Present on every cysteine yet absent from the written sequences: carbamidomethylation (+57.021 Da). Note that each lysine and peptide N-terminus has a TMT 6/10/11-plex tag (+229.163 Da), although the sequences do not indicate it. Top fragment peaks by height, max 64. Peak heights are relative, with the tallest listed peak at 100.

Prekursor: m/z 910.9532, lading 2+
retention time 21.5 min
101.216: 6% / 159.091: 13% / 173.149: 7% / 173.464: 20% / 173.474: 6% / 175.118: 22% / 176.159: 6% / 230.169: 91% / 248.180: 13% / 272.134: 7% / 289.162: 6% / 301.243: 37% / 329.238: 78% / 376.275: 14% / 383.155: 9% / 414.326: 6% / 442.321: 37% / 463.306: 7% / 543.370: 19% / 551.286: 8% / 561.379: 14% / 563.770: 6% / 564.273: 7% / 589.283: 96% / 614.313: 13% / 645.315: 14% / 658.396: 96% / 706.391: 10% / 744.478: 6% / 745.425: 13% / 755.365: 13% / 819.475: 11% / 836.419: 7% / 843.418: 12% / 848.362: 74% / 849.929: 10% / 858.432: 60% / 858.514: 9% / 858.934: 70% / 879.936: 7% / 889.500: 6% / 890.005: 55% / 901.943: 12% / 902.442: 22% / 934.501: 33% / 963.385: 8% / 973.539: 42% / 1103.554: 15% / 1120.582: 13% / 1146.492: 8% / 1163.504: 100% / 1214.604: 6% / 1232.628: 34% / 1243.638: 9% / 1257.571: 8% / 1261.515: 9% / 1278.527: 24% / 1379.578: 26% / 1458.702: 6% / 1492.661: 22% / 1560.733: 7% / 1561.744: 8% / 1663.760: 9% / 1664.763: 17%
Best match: VITN[+0.9840]SIDSGDWNNR (prob. 99%)
Formula: C74[13C]4H122N21[15N]O28
Monoisotopic mass: 1819.8903 Da
Mass error: +0.8 ppm
Backbone bonds with an ion: 10 of 13
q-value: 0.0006
Measured neutral mass: 1819.892 Da
Assigned peaks: 175.12 -> y_1 +R, 289.16 -> y_2 +N, 589.28 -> y_4 +WN, 848.36 -> y_7 +SGD, 963.39 -> y_8 +D, 1163.50 -> y_10 +SI, 1278.53 -> y_11 +N[+0.9840], 1379.58 -> y_12 +T, 1492.66 -> y_13 +I, 329.24 -> b_1 +V, 442.32 -> b_2 +I, 543.37 -> b_3 +T, 658.40 -> b_4 +N[+0.9840], 745.43 -> b_5 +S, 858.51 -> b_6 +I, 973.54 -> b_7 +D, 1232.63 -> b_10 +SGD, 272.13 -> y_2-NH3, 1261.52 -> y_11-NH3, 1214.60 -> b_10-H2O, 301.24 -> a_1, 414.33 -> a_2, 901.94 -> parent-H2O++, 902.44 -> parent-NH3++, 159.09 -> immonium W, 230.17 -> whole tag

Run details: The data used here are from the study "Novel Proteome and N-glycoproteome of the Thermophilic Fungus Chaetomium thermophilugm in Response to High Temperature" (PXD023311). Material from Thermochaetoides thermophila was analysed. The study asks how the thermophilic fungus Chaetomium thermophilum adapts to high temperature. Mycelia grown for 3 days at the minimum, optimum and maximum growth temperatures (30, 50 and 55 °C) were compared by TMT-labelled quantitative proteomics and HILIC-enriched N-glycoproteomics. Experimental condition: strain: CGMCC 3.17990; material: mycelium; medium: CCM medium; time: 3 days growth; temperature: 30, 50 and 55 °C mixed in one TMT set; fraction: 8. Digestion enzyme: trypsin. MS/MS on Q Exactive Plus, fragmentation by HCD.